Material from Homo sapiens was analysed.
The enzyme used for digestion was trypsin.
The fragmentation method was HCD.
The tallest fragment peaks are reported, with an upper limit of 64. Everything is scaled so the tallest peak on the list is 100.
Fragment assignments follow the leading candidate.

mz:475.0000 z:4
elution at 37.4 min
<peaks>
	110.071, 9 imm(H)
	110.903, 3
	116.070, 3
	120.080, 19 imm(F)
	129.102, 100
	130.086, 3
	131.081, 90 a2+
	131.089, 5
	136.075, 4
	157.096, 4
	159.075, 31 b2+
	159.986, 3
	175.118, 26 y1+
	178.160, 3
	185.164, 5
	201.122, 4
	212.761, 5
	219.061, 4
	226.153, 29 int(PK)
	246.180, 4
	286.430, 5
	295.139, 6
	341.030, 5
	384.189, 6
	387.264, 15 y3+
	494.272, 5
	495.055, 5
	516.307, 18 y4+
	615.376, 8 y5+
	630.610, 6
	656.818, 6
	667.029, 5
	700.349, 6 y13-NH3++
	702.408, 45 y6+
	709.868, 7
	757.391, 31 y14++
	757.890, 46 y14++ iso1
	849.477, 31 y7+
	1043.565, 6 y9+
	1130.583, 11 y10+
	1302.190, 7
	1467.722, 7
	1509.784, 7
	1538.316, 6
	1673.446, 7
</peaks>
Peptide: SAPKPSQASGHFSVELVR
Match confidence: 0.99
Calculated monoisotopic mass: 1895.9854 Da
Mass error: -7.6 ppm
Intensity explained: 64%
Cleavages seen: 10 of 17
Protein match: PDZ domain-containing protein MAGIX (MAGIX, Q9H6Y5)
Position in protein: 113-130
Organism: Homo sapiens
Measured neutral mass: 1895.971 Da